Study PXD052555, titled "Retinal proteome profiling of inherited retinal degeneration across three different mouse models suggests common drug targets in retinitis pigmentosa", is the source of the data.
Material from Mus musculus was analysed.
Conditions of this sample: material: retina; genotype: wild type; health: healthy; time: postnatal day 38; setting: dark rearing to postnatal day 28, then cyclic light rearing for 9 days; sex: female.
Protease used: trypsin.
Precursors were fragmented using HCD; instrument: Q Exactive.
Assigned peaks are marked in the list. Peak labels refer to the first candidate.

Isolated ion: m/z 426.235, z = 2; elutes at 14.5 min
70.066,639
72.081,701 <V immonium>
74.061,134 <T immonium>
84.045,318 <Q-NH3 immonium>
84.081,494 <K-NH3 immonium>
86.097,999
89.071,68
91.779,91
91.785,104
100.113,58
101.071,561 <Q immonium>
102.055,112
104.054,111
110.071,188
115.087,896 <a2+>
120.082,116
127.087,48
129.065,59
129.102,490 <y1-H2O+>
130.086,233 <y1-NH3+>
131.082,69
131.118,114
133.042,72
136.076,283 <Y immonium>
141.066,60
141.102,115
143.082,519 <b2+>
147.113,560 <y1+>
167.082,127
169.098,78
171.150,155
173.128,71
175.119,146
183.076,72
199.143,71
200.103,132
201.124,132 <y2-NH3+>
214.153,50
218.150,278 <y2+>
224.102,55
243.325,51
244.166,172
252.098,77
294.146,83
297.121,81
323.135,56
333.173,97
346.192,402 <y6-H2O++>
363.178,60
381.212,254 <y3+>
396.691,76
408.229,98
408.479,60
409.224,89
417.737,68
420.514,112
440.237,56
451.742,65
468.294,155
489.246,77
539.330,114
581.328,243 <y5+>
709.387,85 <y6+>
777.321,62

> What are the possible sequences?
AAQTVYAK
Estimated confidence: 0.99
Lower-ranked matches: n/a

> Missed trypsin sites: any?
No, none.

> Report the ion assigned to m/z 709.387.
The signal at m/z 709.387 is annotated y6+: the last 6 residues (QTVYAK), charge 1+.

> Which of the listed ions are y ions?
y1, y2, y3, y5 and y6.

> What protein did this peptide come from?
Tubby-related protein 1 (Tulp1, Q9Z273), residues 78 to 85.